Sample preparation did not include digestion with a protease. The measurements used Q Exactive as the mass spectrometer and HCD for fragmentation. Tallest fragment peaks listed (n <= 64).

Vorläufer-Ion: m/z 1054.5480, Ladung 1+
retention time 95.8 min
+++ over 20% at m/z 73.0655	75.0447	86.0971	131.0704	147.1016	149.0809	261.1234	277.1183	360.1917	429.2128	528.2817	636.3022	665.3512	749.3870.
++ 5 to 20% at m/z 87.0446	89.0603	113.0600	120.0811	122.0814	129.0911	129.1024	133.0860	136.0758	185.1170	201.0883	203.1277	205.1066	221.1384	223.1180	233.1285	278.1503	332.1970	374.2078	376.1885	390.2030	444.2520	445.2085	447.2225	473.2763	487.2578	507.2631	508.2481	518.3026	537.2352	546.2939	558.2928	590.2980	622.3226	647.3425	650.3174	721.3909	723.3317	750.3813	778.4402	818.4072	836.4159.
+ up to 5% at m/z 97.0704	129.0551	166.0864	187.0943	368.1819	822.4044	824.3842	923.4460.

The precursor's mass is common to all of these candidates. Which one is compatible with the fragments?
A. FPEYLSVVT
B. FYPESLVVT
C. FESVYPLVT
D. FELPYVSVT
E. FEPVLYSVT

Choice D, FELPYVSVT. Matched b and y ions stand at 3 for A, 2 for B, 4 for C, 8 for D and 4 for E.

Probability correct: 0.99
Identified fragments:
y6 665.3512
b6 749.3870
b2 277.1183
L/I immonium 86.0971
b3 390.2030
F immonium 120.0811
a6 721.3909
b5 650.3174
y7 778.4402
Y immonium 136.0758
a5 622.3226
b7 836.4159
y6-18 647.3425
b7-18 818.4072
b4 487.2578